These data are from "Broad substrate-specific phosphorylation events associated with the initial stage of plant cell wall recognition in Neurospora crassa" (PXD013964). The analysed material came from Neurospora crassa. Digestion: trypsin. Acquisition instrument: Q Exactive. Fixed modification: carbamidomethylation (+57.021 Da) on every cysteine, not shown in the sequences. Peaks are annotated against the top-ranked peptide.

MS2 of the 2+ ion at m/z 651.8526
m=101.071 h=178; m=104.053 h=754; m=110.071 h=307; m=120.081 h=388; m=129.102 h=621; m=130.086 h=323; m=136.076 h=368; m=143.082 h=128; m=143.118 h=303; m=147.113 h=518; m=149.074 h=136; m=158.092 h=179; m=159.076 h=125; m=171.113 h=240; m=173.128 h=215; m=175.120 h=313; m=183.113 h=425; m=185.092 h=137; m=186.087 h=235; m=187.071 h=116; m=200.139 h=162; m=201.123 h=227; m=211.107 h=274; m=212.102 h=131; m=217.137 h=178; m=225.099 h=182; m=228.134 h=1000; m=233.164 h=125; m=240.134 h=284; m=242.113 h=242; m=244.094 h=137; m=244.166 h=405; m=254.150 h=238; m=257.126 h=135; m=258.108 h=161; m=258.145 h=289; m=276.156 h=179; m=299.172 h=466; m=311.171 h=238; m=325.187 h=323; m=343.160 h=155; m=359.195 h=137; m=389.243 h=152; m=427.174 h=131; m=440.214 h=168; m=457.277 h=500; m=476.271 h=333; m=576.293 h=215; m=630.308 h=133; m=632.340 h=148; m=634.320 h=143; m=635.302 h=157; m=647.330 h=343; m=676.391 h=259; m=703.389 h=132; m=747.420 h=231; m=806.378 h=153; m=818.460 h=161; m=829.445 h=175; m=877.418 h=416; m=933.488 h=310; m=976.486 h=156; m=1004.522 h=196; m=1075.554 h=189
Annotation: 147.113 y_1 | 276.156 y_2 | 389.243 y_3 | 476.271 y_4 | 676.391 y_6 | 747.420 y_7 | 818.460 y_8 | 933.488 y_9 | 1004.522 y_10 | 1075.554 y_11 | 228.134 b_2 | 299.172 b_3 | 129.102 y_1-H2O | 130.086 y_1-NH3 | 258.145 y_2-H2O | 211.107 b_2-NH3 | 200.139 a_2 | 257.126 int(NAA) | 258.108 int(AAD) | 359.195 int(ASLS)
Leading candidate: LNAADAASLSIEK (confidence 99%)
Modified residues: none; Elemental formula: C55H95N15O21; Share of listed intensity explained: 37%; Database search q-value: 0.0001; Protein's organism: Neurospora crassa; Residues the ladder does not order: L1-N2, S8-L9